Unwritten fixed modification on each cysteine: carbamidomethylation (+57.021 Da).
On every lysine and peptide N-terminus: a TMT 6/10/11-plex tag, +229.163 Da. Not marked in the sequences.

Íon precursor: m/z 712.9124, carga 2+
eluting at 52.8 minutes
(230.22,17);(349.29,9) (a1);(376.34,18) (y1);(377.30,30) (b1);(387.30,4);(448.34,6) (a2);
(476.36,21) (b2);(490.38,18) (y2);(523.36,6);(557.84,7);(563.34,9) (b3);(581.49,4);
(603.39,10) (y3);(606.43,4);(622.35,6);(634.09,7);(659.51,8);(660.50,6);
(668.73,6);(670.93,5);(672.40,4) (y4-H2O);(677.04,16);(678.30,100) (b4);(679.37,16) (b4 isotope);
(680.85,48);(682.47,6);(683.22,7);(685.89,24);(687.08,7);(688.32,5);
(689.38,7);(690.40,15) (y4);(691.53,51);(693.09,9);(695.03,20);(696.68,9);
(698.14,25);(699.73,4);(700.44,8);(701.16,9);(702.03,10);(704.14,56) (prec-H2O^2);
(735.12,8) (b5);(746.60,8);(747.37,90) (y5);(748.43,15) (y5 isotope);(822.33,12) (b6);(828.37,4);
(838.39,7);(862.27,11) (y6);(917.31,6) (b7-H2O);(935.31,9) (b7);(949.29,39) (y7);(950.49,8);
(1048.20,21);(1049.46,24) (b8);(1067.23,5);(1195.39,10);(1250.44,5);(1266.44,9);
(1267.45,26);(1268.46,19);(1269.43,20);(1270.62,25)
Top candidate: FVSDGSINK [99%]
Elemental formula: C58[13C]8H107N13[15N]2O19; Matched intensity: 51%; Bond coverage: 8 of 8; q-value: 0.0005; Measured neutral mass: 1423.810 Da; Residues the ladder does not order: none

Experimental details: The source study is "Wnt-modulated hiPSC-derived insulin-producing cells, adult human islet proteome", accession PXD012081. The sample under study is from Homo sapiens. Digestion: trypsin. MS2 spectra: CID, acquired on Orbitrap Fusion. The fragment scans are low resolution (about ±0.5 m/z).